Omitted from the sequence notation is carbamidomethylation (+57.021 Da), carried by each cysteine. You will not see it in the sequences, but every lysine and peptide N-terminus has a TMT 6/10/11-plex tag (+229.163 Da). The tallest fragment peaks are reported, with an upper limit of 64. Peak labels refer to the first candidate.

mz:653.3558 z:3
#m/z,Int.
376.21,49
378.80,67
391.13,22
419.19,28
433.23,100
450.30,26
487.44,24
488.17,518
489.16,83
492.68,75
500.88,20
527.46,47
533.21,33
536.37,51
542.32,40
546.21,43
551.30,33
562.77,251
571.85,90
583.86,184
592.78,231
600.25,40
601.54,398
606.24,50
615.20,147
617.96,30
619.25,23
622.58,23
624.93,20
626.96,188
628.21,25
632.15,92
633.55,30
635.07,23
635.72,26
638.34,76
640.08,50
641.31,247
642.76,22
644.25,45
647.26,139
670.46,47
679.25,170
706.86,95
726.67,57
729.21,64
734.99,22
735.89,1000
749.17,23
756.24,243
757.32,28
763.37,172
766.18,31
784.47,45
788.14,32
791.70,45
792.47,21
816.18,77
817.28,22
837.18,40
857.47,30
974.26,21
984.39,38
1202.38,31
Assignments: 735.89 -> b13++, 488.17 -> y4, 601.54 -> y5, 562.77 -> b10-H2O++, 679.25 -> b12++, 615.20 -> b11++, 647.26 -> precursor-H2O+++, 632.15 -> y12++, 571.85 -> b10++, 489.16 -> y4 M+1, 729.21 -> y6, 984.39 -> b8, 391.13 -> y3, 974.26 -> y9
Sequence: PLGPTAAFSASQIPSER
Chance of being right: 0.99
Modifications: only the fixed ones
Chemical formula: C84[13C]4H141N22[15N]O27
Error: -0.8 ppm
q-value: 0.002
Protein match: Phosphatidylinositol 4-phosphate 5-kinase type-1 gamma (Pip5k1c, O70161)
Position in protein: 467-483
Observed mass: 1957.046 Da
Order not shown by the fragments: P1-T5, A6-F8, S9-A10, S15-R17

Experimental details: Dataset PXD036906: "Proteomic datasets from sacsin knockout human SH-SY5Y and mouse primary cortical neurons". The sample derives from Mus musculus. Enzyme: trypsin. Fragmentation type: CID. The fragment scans are low resolution (about ±0.5 m/z).